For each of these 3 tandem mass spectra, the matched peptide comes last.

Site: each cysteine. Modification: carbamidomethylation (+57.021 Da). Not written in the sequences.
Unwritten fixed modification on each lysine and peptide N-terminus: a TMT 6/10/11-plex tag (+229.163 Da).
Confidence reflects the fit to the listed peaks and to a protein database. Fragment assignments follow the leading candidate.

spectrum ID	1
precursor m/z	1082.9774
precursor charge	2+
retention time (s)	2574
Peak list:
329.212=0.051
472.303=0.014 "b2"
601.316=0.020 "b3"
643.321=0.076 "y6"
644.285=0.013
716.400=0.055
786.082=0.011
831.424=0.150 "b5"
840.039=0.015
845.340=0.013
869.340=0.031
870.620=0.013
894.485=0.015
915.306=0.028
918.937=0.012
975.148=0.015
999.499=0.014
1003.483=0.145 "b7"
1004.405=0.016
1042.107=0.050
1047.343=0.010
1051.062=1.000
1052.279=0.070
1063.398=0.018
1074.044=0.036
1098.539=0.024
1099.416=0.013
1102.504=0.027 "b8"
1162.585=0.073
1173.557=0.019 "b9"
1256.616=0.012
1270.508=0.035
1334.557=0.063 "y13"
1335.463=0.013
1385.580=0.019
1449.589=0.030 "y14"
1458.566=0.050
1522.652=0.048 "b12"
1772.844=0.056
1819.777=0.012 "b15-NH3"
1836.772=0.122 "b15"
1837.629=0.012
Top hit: LEEDDGDVAM(+15.99)SDAQDGPR
Match probability: 0.90
Runners-up: nothing close
Calculated mass: 2163.9429 Da

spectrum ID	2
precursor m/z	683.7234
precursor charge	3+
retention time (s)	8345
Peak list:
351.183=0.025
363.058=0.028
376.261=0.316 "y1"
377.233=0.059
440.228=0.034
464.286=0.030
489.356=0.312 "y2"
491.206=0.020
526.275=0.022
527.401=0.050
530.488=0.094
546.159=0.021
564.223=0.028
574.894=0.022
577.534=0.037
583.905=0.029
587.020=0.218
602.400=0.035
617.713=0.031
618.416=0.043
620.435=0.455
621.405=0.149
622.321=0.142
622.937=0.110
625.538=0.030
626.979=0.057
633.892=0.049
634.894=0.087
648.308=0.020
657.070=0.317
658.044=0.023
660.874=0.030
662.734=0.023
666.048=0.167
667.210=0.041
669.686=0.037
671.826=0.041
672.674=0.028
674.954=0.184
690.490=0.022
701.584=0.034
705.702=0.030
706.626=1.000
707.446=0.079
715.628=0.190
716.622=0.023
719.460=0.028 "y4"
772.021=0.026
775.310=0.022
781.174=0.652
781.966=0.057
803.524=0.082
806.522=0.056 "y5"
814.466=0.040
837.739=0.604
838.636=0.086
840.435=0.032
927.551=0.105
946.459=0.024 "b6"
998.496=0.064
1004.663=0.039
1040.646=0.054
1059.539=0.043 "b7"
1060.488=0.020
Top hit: ELTDEEILASVMIK
Match probability: 0.90
Runners-up: nothing close
Calculated mass: 2048.1481 Da

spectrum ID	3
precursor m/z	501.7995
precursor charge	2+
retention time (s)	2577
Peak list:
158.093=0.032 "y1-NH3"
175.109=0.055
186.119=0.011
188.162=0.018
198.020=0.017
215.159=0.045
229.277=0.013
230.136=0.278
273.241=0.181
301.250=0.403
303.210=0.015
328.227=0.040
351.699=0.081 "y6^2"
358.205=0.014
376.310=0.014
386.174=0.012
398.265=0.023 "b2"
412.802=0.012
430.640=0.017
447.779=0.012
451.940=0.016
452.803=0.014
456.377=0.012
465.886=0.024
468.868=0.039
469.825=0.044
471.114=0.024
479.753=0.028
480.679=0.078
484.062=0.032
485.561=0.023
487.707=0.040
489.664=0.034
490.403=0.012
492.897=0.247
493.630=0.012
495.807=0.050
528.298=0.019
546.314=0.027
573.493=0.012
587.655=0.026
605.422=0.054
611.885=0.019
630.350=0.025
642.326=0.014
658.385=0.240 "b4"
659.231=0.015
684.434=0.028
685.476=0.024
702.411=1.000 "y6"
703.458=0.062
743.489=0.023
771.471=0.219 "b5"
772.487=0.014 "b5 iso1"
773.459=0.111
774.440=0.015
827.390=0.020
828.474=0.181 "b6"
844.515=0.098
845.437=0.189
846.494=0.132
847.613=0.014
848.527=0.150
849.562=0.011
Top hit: APPYLGR
Match probability: 0.98
Runners-up: nothing close
Calculated mass: 1001.5861 Da

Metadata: The sample is from Homo sapiens. Sample details: fraction: 2. The enzyme used for digestion was trypsin. The spectra come from Orbitrap Fusion Lumos, and fragmentation was by CID.